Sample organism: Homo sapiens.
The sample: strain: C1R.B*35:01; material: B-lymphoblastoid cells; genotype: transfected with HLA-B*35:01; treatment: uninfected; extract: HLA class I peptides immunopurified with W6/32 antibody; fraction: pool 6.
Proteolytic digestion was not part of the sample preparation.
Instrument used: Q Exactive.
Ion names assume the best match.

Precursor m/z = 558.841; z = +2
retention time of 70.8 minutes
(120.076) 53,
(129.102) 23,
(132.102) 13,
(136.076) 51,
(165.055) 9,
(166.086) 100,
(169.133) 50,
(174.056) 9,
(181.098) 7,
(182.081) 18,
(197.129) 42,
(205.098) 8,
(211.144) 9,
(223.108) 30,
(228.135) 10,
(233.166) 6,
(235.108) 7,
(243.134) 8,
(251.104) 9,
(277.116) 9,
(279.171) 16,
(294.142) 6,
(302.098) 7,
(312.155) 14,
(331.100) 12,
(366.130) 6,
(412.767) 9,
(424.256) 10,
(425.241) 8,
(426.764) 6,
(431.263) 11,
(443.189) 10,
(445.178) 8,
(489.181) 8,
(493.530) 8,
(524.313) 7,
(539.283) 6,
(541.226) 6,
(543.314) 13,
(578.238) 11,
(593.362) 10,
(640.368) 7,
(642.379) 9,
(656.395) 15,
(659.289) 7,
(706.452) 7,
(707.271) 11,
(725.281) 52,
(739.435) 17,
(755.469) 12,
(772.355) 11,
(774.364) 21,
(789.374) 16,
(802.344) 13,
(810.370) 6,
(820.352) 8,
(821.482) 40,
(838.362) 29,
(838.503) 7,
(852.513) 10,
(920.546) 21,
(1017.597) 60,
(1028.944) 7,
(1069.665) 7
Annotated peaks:
166.09,y1 +F
279.17,y2 +L
593.36,y5 +SKV
706.45,y6 +L
821.48,y7 +D
920.55,y8 +V
1017.60,y9 +P
197.13,b2 +VP
524.31,b5 +VDL
739.44,b7 +SK
838.50,b8 +V
169.13,a2
312.16,int(PVD)
425.24,int(PVDL)
640.37,int(PVDLSK)
Call: VPVDLSKVLF (almost certain)
Elemental formula: C54H89N11O14
Calculated monoisotopic mass: 1115.6590 Da
Backbone bonds with an ion: 8 of 9
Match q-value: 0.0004
Species: Homo sapiens
Precursor neutral mass: 1115.667 Da
Order taken from the database: S6-K7